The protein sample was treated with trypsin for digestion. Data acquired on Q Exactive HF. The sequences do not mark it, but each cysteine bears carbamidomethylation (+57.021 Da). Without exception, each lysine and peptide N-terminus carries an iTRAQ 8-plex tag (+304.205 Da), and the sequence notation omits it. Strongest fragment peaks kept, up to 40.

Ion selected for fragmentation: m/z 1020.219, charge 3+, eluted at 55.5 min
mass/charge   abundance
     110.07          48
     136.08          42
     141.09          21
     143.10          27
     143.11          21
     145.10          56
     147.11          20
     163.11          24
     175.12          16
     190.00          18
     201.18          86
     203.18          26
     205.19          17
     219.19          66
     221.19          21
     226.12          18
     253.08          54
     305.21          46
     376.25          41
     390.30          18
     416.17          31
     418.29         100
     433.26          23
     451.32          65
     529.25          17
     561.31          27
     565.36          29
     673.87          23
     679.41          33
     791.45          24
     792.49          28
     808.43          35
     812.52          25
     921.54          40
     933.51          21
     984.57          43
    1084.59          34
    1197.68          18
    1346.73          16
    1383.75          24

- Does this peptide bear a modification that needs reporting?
  No modifications to list.

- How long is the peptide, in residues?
  The peptide has 21 residues.

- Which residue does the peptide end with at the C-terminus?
  K, lysine.

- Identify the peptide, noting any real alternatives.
  IFNLEYIADLESPQHGDFTLK, 0.99

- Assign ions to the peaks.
  110.07,imm. H
136.08,imm. Y
226.12,int. PQ
305.21,tag ion
390.30,a1
418.29,b1
451.32,y1
561.31,y7^2
565.36,b2
673.87,y9^2
679.41,b3
792.49,b4
812.52,y4
921.54,b5
984.57,y6
1084.59,b6
1197.68,b7
1346.73,y9
1383.75,b9

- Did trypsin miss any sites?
  No site was missed.

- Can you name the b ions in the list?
  b1, b2, b3, b4, b5, b6, b7 and b9.